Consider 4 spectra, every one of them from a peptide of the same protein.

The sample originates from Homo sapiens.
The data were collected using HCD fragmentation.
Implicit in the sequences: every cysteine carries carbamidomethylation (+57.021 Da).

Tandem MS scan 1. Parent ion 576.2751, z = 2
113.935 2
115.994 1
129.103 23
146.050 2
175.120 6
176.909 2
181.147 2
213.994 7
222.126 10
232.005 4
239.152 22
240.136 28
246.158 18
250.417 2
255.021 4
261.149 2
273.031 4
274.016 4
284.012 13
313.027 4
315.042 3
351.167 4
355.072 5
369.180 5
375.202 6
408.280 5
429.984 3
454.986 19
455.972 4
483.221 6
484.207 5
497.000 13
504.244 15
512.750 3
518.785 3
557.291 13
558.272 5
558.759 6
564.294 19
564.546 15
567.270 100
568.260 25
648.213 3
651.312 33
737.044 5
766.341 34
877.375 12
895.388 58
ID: QKEDFEEAR
Confidence in the match: firm
Peak annotations: 175.120 (y1), 239.152 (b2-18), 240.136 (b2-17), 246.158 (y2), 369.180 (b3-17), 375.202 (y3), 483.221 (b4-18), 484.207 (b4-17), 504.244 (y4), 567.270 (prec-18^2), 651.312 (y5), 766.341 (y6), 877.375 (y7-18), 895.388 (y7)

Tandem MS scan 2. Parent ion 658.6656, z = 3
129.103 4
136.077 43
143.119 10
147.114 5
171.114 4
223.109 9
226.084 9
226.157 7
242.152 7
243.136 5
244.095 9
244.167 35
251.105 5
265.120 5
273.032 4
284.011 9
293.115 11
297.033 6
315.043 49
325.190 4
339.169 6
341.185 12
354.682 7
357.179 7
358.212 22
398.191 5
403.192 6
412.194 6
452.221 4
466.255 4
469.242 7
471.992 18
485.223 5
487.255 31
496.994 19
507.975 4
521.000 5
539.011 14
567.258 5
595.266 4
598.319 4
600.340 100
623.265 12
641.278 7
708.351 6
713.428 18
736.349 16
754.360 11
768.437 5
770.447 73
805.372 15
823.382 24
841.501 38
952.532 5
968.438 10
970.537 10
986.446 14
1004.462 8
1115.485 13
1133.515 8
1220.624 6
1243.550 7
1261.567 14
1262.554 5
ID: ENLM[Oxidation]HISYEAGILENPK
Confidence in the match: firm
Peak annotations: 129.103 (y1-18), 136.077 (imm Y), 143.119 (internal-GI-28), 147.114 (y1), 171.114 (internal-GI), 223.109 (internal-SY-28), 226.084 (b2-18), 226.157 (y2-18), 242.152 (internal-AGI), 243.136 (internal-LE), 244.095 (b2), 244.167 (y2), 251.105 (internal-SY), 265.120 (internal-YE-28), 293.115 (internal-YE), 339.169 (b3-18), 341.185 (y3-17), 357.179 (b3), 358.212 (y3), 398.191 (internal-LM[Oxidation]H), 412.194 (b7-18^2), 469.242 (y4-18), 485.223 (internal-M[Oxidation]HIS), 487.255 (y4), 567.258 (b9^2), 600.340 (y5), 623.265 (b5-18), 641.278 (b5), 713.428 (y6), 736.349 (b6-18), 754.360 (b6), 770.447 (y7), 823.382 (b7-18), 970.537 (y9), 986.446 (b8-18), 1004.462 (b8), 1115.485 (b9-18), 1133.515 (b9), 1220.624 (y11), 1243.550 (b11-18), 1261.567 (b11)

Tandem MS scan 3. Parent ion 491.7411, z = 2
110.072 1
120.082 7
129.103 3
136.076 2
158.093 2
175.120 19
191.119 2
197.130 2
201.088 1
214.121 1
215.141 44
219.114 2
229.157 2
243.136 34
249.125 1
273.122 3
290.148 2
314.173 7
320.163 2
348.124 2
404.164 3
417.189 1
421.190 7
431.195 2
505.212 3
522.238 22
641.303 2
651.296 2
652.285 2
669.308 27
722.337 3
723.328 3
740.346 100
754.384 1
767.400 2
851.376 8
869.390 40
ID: IEAFTMDR
Confidence in the match: firm
Peak annotations: 120.082 (imm F), 158.093 (y1-17), 175.120 (y1), 191.119 (internal-AF-28), 201.088 (internal-EA), 215.141 (a2), 219.114 (internal-AF), 243.136 (b2), 249.125 (internal-FT), 273.122 (y2-17), 290.148 (y2), 314.173 (b3), 320.163 (internal-AFT), 348.124 (internal-TMD), 404.164 (y3-17), 421.190 (y3), 505.212 (y4-17), 522.238 (y4), 651.296 (y5-18), 652.285 (y5-17), 669.308 (y5), 722.337 (y6-18), 740.346 (y6), 851.376 (y7-18), 869.390 (y7)

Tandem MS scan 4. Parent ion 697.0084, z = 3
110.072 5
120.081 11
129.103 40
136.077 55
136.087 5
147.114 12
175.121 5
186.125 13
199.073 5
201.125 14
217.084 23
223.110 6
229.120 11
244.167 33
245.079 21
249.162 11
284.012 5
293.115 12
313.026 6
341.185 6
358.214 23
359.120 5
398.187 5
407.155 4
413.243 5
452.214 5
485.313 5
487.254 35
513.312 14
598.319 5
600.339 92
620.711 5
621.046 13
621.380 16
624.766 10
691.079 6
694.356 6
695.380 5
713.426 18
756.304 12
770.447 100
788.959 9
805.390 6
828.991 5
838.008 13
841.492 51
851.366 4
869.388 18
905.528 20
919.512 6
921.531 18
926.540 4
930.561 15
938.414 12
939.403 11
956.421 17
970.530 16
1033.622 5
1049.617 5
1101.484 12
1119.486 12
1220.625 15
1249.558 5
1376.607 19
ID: DENLM[Oxidation]HISYEAGILENPK
Confidence in the match: firm
Peak annotations: 110.072 (imm H), 129.103 (y1-18), 136.077 (imm Y), 147.114 (y1), 201.125 (internal-IS), 217.084 (a2), 244.167 (y2), 245.079 (b2), 293.115 (internal-YE), 341.185 (y3-17), 358.214 (y3), 359.120 (b3), 398.187 (internal-LM[Oxidation]H), 413.243 (internal-GILE), 487.254 (y4), 600.339 (y5), 624.766 (b10^2), 713.426 (y6), 756.304 (b6), 770.447 (y7), 805.390 (b7-64), 841.492 (y8), 869.388 (b7), 938.414 (b8-18), 939.403 (b8-17), 956.421 (b8), 970.530 (y9), 1101.484 (b9-18), 1119.486 (b9), 1220.625 (y11)

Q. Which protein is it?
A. Argininosuccinate synthase (ASS1, P00966).

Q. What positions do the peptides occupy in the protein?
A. QKEDFEEAR (40-48), DENLMHISYEAGILENPK (182-199), ENLMHISYEAGILENPK (183-199), IEAFTMDR (297-304).

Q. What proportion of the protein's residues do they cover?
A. Together they cover 35 out of 412 residues (8%).